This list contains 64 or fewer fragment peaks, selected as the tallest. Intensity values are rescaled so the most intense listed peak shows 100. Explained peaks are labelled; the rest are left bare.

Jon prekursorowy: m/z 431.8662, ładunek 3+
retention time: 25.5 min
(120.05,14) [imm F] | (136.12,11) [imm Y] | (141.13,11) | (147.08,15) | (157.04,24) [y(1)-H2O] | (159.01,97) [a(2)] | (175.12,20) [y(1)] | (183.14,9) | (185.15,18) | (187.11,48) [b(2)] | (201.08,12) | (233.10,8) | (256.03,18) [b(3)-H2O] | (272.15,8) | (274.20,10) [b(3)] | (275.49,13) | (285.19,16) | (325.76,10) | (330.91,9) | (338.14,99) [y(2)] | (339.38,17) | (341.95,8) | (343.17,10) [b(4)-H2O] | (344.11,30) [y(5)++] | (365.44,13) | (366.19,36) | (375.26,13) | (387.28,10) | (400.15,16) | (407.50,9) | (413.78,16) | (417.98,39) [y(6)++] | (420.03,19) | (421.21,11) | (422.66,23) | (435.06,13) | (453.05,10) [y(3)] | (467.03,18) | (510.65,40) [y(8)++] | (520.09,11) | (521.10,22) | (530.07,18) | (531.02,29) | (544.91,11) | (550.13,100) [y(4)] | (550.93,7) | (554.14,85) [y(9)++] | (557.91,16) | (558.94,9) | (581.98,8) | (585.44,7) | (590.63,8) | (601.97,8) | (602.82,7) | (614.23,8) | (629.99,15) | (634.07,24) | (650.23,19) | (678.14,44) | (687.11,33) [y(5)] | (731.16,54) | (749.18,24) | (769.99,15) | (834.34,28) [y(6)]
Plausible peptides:
  DASSVFHPDYR: 99%
Monoisotopic mass: 1292.5786 Da
Precursor mass error: -1.4 ppm
Share of listed intensity explained: 50%
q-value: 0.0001
Observed mass: 1292.577 Da

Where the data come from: Enzyme: trypsin. Spectra were acquired by HCD fragmentation; the instrument was Orbitrap Fusion Lumos. Fragment tolerance: 0.5 m/z.